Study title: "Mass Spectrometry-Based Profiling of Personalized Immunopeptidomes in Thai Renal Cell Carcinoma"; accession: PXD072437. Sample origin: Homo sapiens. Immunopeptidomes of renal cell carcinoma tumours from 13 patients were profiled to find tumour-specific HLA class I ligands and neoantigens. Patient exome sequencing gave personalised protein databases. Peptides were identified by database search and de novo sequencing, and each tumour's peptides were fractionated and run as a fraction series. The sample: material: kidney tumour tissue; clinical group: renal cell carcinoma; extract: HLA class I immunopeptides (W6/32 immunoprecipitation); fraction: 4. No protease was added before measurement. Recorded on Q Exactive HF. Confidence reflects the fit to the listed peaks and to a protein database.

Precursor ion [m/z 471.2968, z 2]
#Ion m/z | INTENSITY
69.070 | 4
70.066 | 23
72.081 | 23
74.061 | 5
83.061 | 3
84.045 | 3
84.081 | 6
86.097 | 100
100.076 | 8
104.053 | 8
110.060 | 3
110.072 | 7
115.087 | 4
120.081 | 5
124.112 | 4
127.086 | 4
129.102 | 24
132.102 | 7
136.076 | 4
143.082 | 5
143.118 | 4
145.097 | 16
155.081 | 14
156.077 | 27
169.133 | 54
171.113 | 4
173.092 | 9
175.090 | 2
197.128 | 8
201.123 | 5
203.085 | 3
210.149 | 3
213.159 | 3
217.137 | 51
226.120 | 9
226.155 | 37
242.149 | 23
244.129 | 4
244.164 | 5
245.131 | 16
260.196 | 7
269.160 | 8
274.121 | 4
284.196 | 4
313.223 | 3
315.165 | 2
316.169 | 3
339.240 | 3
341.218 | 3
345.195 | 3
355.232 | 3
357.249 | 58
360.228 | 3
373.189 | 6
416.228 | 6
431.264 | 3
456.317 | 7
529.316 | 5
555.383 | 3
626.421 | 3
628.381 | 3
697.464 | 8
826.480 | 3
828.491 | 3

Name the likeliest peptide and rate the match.
IMAAVVPKI
How sure: 99%

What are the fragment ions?
* 70.066 = imm. P
* 72.081 = imm. V
* 84.081 = imm. K-NH3
* 86.097 = imm. L/I
* 104.053 = imm. M
* 115.087 = int. AA-CO
* 132.102 = y1
* 143.082 = int. AA
* 143.118 = int. AV-CO
* 169.133 = int. VP-CO
* 171.113 = int. AV
* 175.090 = int. MA-CO
* 197.128 = int. VP
* 203.085 = int. MA
* 217.137 = a2
* 226.155 = int. PK
* 242.149 = int. AAV
* 245.131 = b2
* 260.196 = y2
* 274.121 = int. MAA
* 316.169 = b3
* 339.240 = y3-H2O
* 341.218 = int. AAVV
* 357.249 = y3
* 373.189 = int. MAAV
* 456.317 = y4
* 555.383 = y5
* 626.421 = y6
* 697.464 = y7
* 828.491 = y8

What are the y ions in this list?
y1, y2, y3, y4, y5, y6, y7 and y8.

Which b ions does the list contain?
b2 and b3.

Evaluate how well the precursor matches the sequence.
The error is +1.2 ppm, given a calculated m/z of 471.2963.

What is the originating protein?
Leucine-rich repeat serine/threonine-protein kinase 2 (LRRK2, Q5S007), residues 479 to 487.